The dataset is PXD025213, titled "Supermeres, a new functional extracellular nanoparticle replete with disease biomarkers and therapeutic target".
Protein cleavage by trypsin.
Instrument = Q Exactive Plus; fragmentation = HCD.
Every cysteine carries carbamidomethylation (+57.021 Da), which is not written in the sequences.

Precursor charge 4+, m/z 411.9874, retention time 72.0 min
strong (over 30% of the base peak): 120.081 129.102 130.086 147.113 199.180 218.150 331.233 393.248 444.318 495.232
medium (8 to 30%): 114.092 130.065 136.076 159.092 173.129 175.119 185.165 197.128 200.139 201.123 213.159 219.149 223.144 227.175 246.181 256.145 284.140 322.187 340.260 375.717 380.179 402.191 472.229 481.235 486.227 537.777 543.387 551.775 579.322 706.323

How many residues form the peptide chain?
14 residues long.

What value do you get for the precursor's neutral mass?
The neutral mass is 1643.920 Da, from (m/z − 1.00728) × 4.

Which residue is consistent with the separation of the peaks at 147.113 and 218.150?
It works out to 71.037, which fits alanine (A) (residue mass 71.037).

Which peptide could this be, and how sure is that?
KDHSHTPWIVIIAK
P(correct): 99%

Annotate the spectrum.
147.11 is y1 +K; 218.15 is y2 +A; 331.23 is y3 +I; 444.32 is y4 +I; 543.39 is y5 +V; 706.32 is b6; 402.19 is b7²⁺ +P; 495.23 is b8²⁺ +W; 551.78 is b9²⁺ +I; 129.10 is y1-H2O; 130.09 is y1-NH3; 200.14 is y2-H2O; 201.12 is y2-NH3; 486.23 is b8-H2O²⁺; 185.17 is internal-IV-CO; 199.18 is internal-II-CO; 213.16 is internal-IV; 227.18 is internal-II; 256.15 is internal-PW-CO; 284.14 is internal-PW; 159.09 is imm. W

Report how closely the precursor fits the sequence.
The calculated value is m/z 411.9860, and the resulting error is +3.5 ppm.

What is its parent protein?
NEDD8-activating enzyme E1 regulatory subunit (NAE1, Q13564), residues 207 to 220.

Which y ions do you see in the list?
y1, y2, y3, y4 and y5.

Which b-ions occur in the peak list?
b6, b7, b8 and b9.